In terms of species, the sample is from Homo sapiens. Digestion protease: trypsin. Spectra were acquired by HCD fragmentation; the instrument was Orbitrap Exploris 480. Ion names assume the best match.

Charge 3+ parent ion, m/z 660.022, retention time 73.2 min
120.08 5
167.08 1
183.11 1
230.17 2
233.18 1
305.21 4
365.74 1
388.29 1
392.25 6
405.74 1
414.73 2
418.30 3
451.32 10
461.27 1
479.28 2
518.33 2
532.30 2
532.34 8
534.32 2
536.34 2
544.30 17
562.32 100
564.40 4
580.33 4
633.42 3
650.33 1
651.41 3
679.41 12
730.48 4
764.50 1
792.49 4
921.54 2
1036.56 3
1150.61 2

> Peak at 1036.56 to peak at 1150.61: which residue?
gap=114.05; residue=asparagine (N); residue mass=114.04

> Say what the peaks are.
Imm-F	120.08
whole tag	305.21
y4-H3PO4²⁺	365.74
y4²⁺	414.73
b1	418.30
y1	451.32
b2	532.34
y2	564.40
y3-H3PO4	633.42
y8²⁺	650.33
a3	651.41
b3	679.41
y4-H3PO4	730.48
a4	764.50
b4	792.49
b5	921.54
b6	1036.56
b7	1150.61

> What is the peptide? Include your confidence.
#1 [TMTpro]-LNFLEDNPS[Phospho]LK[TMTpro]	very high, 99%

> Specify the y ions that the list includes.
y1, y2, y4 and y8.

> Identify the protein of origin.
Serine/threonine-protein kinase SIK2 (SIK2, Q9H0K1), residues 526 to 536.

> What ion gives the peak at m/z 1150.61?
m/z 1150.61: b7, the first 7 residues (LNFLEDN), charge 1+.

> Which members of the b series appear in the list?
b1, b2, b3, b4, b5, b6 and b7.